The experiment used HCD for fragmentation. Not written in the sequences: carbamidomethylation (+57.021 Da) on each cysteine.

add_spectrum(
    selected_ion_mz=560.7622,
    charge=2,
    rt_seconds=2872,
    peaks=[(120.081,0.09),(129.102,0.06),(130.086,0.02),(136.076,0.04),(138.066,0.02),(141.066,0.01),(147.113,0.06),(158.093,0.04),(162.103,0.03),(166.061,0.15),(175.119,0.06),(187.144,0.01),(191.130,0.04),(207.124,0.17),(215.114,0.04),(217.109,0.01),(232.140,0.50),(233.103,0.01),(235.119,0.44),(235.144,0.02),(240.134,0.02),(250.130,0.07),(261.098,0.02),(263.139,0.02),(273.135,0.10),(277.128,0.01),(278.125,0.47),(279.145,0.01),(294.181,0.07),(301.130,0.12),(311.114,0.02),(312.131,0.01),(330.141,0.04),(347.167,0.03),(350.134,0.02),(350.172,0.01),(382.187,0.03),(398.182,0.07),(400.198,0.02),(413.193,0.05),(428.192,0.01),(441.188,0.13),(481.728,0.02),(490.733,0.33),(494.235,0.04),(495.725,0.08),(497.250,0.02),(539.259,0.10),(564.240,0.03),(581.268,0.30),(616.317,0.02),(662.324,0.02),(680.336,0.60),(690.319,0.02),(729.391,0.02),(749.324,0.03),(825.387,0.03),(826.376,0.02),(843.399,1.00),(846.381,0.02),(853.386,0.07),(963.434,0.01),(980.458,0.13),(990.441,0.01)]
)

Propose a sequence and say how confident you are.
(carb)-PHYVSFDGR [99%]

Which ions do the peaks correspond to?
175.12 y1
232.14 y2
347.17 y3
494.24 y4
581.27 y5
680.34 y6
843.40 y7
980.46 y8
490.73 y8^2+
141.07 b1
278.13 b2
441.19 b3
158.09 y1-17
215.11 y2-17
330.14 y3-17
564.24 y5-17
662.32 y6-18
825.39 y7-18
826.38 y7-17
963.43 y8-17
481.73 y8-18^2+
250.13 a2
413.19 a3
235.14 int YV-28
263.14 int YV
273.14 int HY-28
301.13 int HY
350.13 int SFD
350.17 int YVS
400.20 int HYV
120.08 imm(F)
136.08 imm(Y)

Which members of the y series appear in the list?
y1, y2, y3, y4, y5, y6, y7 and y8.

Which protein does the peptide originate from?
IgGFc-binding protein (FCGBP, Q9Y6R7), residues 870 to 878.